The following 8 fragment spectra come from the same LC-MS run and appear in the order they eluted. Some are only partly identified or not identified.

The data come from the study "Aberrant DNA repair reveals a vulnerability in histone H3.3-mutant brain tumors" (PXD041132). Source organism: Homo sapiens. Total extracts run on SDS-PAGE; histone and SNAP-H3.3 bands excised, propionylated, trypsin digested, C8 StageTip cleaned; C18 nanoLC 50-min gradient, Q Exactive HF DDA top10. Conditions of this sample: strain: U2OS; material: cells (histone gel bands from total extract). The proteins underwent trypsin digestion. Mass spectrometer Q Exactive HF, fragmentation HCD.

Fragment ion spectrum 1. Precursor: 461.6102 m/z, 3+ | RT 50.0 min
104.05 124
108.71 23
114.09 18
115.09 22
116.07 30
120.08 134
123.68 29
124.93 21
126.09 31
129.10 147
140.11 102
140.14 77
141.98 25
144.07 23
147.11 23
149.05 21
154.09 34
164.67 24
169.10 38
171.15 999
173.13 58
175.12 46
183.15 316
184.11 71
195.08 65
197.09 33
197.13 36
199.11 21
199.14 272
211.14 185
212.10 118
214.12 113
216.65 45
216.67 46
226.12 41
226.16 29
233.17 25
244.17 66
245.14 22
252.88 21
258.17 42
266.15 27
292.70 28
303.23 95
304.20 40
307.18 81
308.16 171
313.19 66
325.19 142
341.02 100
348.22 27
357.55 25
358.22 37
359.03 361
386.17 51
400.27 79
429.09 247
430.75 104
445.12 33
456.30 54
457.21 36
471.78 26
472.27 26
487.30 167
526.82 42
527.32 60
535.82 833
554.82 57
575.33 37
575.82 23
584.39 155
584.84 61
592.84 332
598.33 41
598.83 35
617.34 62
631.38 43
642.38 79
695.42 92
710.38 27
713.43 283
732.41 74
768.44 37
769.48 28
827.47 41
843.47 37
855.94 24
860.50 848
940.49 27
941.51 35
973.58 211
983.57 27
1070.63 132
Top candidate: VVNPLFEK[Propionyl]RPK
Probability: 0.90
Alternatives: none
Molecular formula: C65H107N17O16
Precursor error: +0.4 ppm
Protein: Large ribosomal subunit protein eL8 (RPL7A, P62424)
Order not fixed by the main ion series: none
Ions assigned: y1 +K at 147.11, y2 +P at 244.17, y3 +R at 400.27, y4 +K[Propionyl] at 584.39, y4²⁺ at 292.70, y5 +E at 713.43, y6 +F at 860.50, y6²⁺ at 430.75, y7 +L at 973.58, y7²⁺ at 487.30, y8 +P at 1070.63, y8²⁺ at 535.82, y8³⁺ at 357.55, y9²⁺ +N at 592.84, y10²⁺ +V at 642.38, b2 +VV at 199.14, b3 +N at 313.19, y1-H2O at 129.10, y2-H2O at 226.16, y5-H2O at 695.42, y5-H2O²⁺ at 348.22, y6-NH3 at 843.47, y8-H2O²⁺ at 526.82, a2 at 171.15, internal PL-CO at 183.15, internal NP-CO at 184.11, internal PL at 211.14, internal NP at 212.10, internal VN at 214.12, internal NPL at 325.19, internal PLF at 358.22, internal FEK[Propionyl]R at 617.34, immonium F at 120.08

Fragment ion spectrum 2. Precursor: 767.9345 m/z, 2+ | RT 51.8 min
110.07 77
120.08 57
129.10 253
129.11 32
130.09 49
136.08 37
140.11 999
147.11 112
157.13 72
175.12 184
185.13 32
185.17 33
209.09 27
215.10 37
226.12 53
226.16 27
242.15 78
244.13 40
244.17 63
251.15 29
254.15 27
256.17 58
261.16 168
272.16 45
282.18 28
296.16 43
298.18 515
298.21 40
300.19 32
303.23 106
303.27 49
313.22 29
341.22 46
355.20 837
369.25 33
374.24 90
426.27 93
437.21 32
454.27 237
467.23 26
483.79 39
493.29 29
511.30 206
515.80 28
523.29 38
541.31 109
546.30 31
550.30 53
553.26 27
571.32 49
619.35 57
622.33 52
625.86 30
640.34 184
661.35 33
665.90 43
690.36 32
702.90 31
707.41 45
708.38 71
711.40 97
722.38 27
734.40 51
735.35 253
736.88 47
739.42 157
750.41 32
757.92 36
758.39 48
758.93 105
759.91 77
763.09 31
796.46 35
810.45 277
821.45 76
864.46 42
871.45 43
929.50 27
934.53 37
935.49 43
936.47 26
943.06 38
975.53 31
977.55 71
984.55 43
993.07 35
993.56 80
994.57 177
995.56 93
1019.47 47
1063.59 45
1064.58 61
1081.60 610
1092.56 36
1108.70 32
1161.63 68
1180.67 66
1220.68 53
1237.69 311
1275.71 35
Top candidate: K[Propionyl]PATSYVRTTINK
Probability: 0.80
Alternatives: [Propionyl]-KPATSYVRTTINK (confidence 0.05)
Positional isomers that this scan does not fully resolve.
Protein: Large ribosomal subunit protein eL28 (RPL28, P46779)
Ions assigned (top candidate): y1 +K at 147.11, y2 +N at 261.16, y3 +I at 374.24, y8 at 994.57, y9 +S at 1081.60, b2 +K[Propionyl]P at 282.18, b4 +AT at 454.27, b5 +S at 541.31, b10 at 1161.63, y1-H2O at 129.10, y1-NH3 at 130.09, y2-NH3 at 244.13, y8-NH3 at 977.55, y9-H2O at 1063.59, y9-NH3 at 1064.58, b5-H2O at 523.29, a1 at 157.13, a4 at 426.27, prec-H2O²⁺ at 758.93, immonium R at 129.11, immonium Y at 136.08

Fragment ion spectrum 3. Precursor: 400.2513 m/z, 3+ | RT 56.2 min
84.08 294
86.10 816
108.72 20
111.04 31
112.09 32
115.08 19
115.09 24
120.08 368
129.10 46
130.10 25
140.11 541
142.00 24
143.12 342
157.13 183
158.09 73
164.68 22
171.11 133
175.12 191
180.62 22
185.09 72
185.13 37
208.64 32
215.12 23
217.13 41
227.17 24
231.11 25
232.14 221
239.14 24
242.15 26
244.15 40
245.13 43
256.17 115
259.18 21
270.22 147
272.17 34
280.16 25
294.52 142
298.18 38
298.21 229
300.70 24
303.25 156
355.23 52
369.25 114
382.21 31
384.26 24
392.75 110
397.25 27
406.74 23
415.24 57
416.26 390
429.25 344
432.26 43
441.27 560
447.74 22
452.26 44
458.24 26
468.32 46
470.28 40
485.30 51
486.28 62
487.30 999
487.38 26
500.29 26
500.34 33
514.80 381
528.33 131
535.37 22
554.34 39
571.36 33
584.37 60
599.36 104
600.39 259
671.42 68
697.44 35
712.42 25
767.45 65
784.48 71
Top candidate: K[Propionyl]LMVALAK[Propionyl]GR
Probability: 0.90
Alternatives: none
Molecular formula: C54H99N15O13S
Precursor error: +4.4 ppm
Order not fixed by the main ion series: K1-L2
Ions assigned: y1 +R at 175.12, y2 +G at 232.14, y3 +K[Propionyl] at 416.26, y3²⁺ at 208.64, y4 +A at 487.30, y4²⁺ at 244.15, y5 +L at 600.39, y5²⁺ at 300.70, y6 +A at 671.42, b2 +K[Propionyl]L at 298.21, b3 +M at 429.25, b4 +V at 528.33, b5 +A at 599.36, y1-NH3 at 158.09, y2-NH3 at 215.12, y4-NH3 at 470.28, a1 at 157.13, a2 at 270.22, a5 at 571.36, internal VA-CO at 143.12, internal VA at 171.11, internal AL at 185.13, internal K[Propionyl]G at 242.15, internal LM at 245.13, internal AK[Propionyl] at 256.17, internal VALA at 355.23, internal LAK[Propionyl] at 369.25, internal LMVA at 415.24, immonium L/I at 86.10, immonium R-NH3 at 112.09

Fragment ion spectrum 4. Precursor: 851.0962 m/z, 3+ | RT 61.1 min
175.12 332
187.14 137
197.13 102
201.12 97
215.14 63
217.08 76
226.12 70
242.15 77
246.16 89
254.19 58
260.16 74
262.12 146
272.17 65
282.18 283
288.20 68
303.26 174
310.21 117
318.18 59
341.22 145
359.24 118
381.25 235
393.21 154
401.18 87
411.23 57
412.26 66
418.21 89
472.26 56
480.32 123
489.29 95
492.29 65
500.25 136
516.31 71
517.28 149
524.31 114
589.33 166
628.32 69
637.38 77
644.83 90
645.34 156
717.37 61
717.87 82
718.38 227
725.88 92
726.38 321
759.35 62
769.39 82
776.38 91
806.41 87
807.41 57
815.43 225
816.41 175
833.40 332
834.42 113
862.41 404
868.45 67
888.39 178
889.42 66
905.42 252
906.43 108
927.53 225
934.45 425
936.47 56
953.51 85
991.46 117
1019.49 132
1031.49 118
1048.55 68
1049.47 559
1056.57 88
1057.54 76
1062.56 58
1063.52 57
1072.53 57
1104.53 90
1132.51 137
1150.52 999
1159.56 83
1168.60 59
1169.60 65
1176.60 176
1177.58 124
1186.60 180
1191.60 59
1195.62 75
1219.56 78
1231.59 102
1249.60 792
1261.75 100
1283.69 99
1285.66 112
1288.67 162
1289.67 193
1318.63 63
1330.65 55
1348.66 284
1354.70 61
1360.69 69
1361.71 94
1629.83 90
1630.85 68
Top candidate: GVFNVQM[Oxidation]EPK[Propionyl]VVTDTDETELAR via the M+1 peak
Probability: 0.60
Alternatives: GVFNVQMEP[Oxidation]K[Propionyl]VVTDTDETELAR via the M+1 peak (confidence 0.25)
Positional isomers that this scan does not fully resolve.
Protein: Eukaryotic translation initiation factor 2 subunit 1 (EIF2S1, P05198)
Ions assigned (top candidate): y1 +R at 175.12, y2 +A at 246.16, y3 +L at 359.24, y5 +TE at 589.33, y6 +E at 718.38, y7 +D at 833.40, y8 +T at 934.45, y9 +D at 1049.47, y10 +T at 1150.52, y11 +V at 1249.60, y12 +V at 1348.66, y14 +PK[Propionyl] at 1629.83, y14²⁺ at 815.43, b4 at 418.21, b5 +V at 517.28, b6 +Q at 645.34, y10-H2O at 1132.51, y11-H2O at 1231.59, y12-H2O at 1330.65, y14-H2O²⁺ at 806.41, b4-NH3 at 401.18, b5-NH3 at 500.25, a5 at 489.29, internal VT at 201.12, internal TD at 217.08, internal PK[Propionyl]-CO at 254.19, internal FN at 262.12, internal PK[Propionyl] at 282.18, internal PK[Propionyl]V at 381.25, internal EPK[Propionyl]-H2O at 393.21, internal EPK[Propionyl] at 411.23, internal PK[Propionyl]VV at 480.32

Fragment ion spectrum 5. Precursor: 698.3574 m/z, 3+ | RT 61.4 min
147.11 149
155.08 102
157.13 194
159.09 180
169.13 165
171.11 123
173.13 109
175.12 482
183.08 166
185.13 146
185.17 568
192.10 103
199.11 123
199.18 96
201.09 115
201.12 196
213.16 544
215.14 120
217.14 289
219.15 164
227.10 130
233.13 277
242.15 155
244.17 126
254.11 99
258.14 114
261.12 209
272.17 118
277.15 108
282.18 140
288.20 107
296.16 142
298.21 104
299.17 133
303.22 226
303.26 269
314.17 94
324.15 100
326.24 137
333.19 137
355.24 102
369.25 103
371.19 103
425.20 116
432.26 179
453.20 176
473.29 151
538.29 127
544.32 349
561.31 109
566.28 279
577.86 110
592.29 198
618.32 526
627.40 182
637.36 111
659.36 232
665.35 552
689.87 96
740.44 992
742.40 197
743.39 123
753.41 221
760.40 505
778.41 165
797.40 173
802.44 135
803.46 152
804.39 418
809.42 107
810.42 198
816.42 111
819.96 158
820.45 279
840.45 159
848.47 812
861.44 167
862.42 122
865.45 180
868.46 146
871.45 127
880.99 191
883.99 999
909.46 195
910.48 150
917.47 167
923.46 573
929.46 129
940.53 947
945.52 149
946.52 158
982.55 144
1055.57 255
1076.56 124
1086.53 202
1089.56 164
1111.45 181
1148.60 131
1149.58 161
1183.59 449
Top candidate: MLPPEELVPYYTDAK[Propionyl]NR via the M+1 peak
Probability: 0.90
Alternatives: none
Molecular formula: C95H146N22O29S
Protein: Large ribosomal subunit protein uL15m (MRPL15, Q9P015)
Order not fixed by the main ion series: M1-L7, K15-N16
Ions assigned: y1 +R at 175.12, y3 +K[Propionyl]N at 473.29, y4 +A at 544.32, y5 +D at 659.36, y6 +T at 760.40, y7 +Y at 923.46, y8 +Y at 1086.53, y9 +P at 1183.59, y9²⁺ at 592.29, b7 at 810.42, a2 at 217.14

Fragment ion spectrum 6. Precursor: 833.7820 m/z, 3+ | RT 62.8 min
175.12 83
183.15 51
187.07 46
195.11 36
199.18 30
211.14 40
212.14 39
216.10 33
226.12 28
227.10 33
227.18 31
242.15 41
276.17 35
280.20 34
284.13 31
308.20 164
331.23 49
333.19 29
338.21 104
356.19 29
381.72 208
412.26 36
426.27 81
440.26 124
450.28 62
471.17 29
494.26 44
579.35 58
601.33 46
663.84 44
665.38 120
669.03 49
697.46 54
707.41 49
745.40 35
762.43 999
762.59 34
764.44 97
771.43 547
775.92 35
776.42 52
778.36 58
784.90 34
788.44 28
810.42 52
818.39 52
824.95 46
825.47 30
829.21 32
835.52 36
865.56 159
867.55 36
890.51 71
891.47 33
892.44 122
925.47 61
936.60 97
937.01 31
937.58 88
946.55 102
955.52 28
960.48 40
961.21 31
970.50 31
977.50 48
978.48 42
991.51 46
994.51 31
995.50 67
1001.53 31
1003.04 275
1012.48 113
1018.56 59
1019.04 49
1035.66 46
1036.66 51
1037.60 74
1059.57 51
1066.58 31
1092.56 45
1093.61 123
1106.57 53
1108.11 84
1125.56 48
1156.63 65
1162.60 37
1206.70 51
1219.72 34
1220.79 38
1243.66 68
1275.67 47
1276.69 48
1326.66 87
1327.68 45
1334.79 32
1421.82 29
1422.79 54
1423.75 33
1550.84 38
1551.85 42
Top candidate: GEPPLPEEDLSKLFK[Propionyl]PPQPPAR via the M+1 peak
Probability: 0.90
Alternatives: none
Molecular formula: C115H180N28O34
Protein: Eukaryotic translation initiation factor 3 subunit H (EIF3H, O15372)
Order not fixed by the main ion series: G1-E2, P6-E8, D9-L10, P17-Q18, P19-A21
Ions assigned: y1 +R at 175.12, y4 +PPA at 440.26, y6 +PQ at 665.38, y6²⁺ at 333.19, y7 +P at 762.43, y7²⁺ at 381.72, y8 +K[Propionyl] at 946.55, y9 +F at 1093.61, y10 +L at 1206.70, y11 +K at 1334.79, y12 +S at 1421.82, y14²⁺ +DL at 825.47, y17²⁺ +PEE at 1003.04, y18²⁺ +L at 1059.57, y19²⁺ +P at 1108.11, y20²⁺ +P at 1156.63, y20³⁺ at 771.43, b2 +GE at 187.07, b3 +P at 284.13, b5 +PL at 494.26, b21²⁺ at 1162.60, y7-NH3 at 745.40, y17-NH3²⁺ at 994.51, internal PPL at 308.20, internal PEED at 471.17

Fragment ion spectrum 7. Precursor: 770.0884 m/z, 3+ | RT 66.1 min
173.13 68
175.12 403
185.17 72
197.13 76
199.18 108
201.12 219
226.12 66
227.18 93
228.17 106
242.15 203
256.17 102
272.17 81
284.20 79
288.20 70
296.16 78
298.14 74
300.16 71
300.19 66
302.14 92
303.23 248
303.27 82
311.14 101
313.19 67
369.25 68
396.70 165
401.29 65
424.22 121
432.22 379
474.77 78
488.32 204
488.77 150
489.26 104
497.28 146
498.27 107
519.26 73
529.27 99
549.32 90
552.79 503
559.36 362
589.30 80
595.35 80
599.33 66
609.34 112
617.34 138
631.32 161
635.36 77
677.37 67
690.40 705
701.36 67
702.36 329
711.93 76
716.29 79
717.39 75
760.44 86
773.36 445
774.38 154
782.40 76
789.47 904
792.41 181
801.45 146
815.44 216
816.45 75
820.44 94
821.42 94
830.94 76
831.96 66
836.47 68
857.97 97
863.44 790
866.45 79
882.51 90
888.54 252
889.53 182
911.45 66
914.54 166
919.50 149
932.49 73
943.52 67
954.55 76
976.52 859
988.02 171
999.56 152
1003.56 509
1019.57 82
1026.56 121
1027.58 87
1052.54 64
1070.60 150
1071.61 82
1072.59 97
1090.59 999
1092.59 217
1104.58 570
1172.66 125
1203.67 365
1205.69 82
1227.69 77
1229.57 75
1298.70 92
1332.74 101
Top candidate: K[Propionyl]VQHQDALQISDVVMASLLR via the M+1 peak
Probability: 0.70
Alternatives: [Propionyl]-KVQHQDALQISDVVMASLLR via the M+1 peak (confidence 0.05)
Positional isomers that this scan does not fully resolve.
Ions assigned (top candidate): y1 +R at 175.12, y2 +L at 288.20, y3 +L at 401.29, y4 +S at 488.32, y5 +A at 559.36, y6 +M at 690.40, y7 +V at 789.47, y8 +V at 888.54, y9 +D at 1003.56, y10 +S at 1090.59, y11 +I at 1203.67, b2 +K[Propionyl]V at 284.20, b4 +QH at 549.32, b5 +Q at 677.37, b6 +D at 792.41, b6²⁺ at 396.70, b7 +A at 863.44, b7²⁺ at 432.22, b8 +L at 976.52, b8²⁺ at 488.77, b9 +Q at 1104.58, b9²⁺ at 552.79, b10²⁺ +I at 609.34, y10-H2O at 1072.59, b12-H2O²⁺ at 701.36, internal IS-CO at 173.13, internal LL-CO at 199.18, internal IS at 201.12, internal LL at 227.18, internal LQ at 242.15, internal DAL at 300.16, internal SDV at 302.14, internal ALQ at 313.19

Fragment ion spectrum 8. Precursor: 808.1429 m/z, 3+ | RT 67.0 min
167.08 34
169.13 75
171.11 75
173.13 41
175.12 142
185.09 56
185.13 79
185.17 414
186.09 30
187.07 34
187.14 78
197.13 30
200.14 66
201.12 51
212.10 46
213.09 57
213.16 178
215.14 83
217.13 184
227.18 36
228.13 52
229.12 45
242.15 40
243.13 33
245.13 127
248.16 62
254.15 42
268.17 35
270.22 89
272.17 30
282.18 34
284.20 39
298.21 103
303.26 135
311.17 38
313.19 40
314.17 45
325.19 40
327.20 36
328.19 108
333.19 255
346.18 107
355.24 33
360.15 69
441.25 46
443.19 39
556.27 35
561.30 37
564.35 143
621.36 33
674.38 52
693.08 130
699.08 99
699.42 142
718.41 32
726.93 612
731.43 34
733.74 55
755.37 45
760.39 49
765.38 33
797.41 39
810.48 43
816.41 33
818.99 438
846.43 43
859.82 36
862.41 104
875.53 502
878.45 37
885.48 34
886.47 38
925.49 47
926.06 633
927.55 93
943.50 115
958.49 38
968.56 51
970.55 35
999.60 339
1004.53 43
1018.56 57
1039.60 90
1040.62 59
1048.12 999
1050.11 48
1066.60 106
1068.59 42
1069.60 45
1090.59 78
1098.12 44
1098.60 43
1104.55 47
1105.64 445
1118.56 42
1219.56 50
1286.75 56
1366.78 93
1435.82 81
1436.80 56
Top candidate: VLDPFTIK[Propionyl]PLDRK[Propionyl]LILDSAR
Probability: 0.90
Alternatives: none
Molecular formula: C112H188N28O31
Precursor error: +3.0 ppm
Protein: Transketolase (TKT, P29401)
Order not fixed by the main ion series: V1-L2, P9-D11, R12-L14, L16-D17, S18-A19
Ions assigned: y1 +R at 175.12, y3 +SA at 333.19, y5 +LD at 561.30, y6 +I at 674.38, y9²⁺ +RK[Propionyl]L at 564.35, y12²⁺ +PLD at 726.93, y13²⁺ +K[Propionyl] at 818.99, y14²⁺ +I at 875.53, y15²⁺ +T at 926.06, y16²⁺ +F at 999.60, y17²⁺ +P at 1048.12, y18²⁺ +D at 1105.64, b2 +VL at 213.16, b3 +D at 328.19, b8 at 970.55, y12-NH3 at 1435.82, y12-NH3²⁺ at 718.41, y13-NH3²⁺ at 810.48, y17-NH3²⁺ at 1039.60, a2 at 185.17, internal DP-CO at 185.09, internal TI-CO at 187.14, internal TI-H2O at 197.13, internal LD-CO at 201.12, internal DP at 213.09, internal TI at 215.14, internal PF-CO at 217.13, internal LI at 227.18, internal LD at 229.12, internal PF at 245.13, internal IK[Propionyl]-CO at 270.22, internal K[Propionyl]P at 282.18, internal IK[Propionyl] at 298.21, internal PFT at 346.18, internal DPF at 360.15